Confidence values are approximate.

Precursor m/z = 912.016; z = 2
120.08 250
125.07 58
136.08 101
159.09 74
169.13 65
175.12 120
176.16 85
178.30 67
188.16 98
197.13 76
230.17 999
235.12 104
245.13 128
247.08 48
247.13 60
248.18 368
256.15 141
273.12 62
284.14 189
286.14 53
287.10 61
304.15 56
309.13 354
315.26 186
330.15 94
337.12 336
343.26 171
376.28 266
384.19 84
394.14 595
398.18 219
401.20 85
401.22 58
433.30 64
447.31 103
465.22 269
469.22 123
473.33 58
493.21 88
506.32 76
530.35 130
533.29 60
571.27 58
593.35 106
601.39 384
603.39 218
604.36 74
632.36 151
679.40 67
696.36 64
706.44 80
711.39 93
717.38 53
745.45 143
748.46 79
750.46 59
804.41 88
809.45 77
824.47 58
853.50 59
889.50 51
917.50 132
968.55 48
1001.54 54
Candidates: {"(tmt)-IYSLFNLYM(ox)GK(tmt)": 0.99}
Monoisotopic mass: 1822.0105 Da
Bond coverage: 7 of 10
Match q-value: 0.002
Source protein: Ras GTPase-activating protein 3 (Rasa3, Q60790)
Observed mass: 1822.017 Da
Residues the ladder does not order: N6-M9
Matched peaks: whole tag at 230.17, y1 at 376.28, imm. F at 120.08, a1 at 315.26, b1 at 343.26, b3 at 593.35, imm. Y at 136.08, b4 at 706.44, b2 at 506.32, y4-CH4SO at 679.40, y2 at 433.30, b5 at 853.50

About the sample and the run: Biological source: Mus musculus. Sample conditions: material: spinal cord, Triton X-100 insoluble fraction; extract: 0.5% Triton X-100 insoluble fraction. Proteolytic enzyme: trypsin. Recorded on Orbitrap Fusion Lumos.